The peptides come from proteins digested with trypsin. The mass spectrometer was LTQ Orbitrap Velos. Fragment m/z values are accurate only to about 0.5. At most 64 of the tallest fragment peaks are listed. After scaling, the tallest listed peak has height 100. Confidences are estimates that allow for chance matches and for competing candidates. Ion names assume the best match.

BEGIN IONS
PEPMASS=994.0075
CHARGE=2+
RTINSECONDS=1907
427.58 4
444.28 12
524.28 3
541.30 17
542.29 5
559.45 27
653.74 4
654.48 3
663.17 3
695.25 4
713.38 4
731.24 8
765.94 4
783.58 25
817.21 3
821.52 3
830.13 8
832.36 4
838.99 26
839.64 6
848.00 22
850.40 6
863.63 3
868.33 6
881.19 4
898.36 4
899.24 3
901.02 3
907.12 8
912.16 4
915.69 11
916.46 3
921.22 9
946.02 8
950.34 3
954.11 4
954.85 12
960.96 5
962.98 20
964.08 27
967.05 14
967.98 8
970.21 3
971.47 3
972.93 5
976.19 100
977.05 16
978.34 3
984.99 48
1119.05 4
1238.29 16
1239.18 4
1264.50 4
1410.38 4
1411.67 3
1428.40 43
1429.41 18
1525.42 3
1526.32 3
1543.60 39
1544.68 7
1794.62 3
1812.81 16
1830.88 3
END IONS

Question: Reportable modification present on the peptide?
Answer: No, there is none to report.

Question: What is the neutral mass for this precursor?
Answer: By the relation M = (m/z − 1.00728) × 2, M is 1986.000 Da.

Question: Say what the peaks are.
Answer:
- 984.99: precursor-H2O++
- 1428.40: b13
- 1543.60: b14
- 559.45: y4
- 838.99: y15-H2O++
- 783.58: y14++
- 848.00: y15++
- 1429.41: b13 13C
- 541.30: y4-H2O
- 1812.81: b16
- 444.28: y3
- 731.24: y6
- 907.12: b16++
- 1544.68: b14 13C
- 868.33: y7
- 850.40: y7-H2O
- 713.38: y6-H2O
- 663.17: b5
- 978.34: y8-H2O
- 1411.67: b13-NH3

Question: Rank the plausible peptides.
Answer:
  YEELQSLAGKHGDDLRR	confident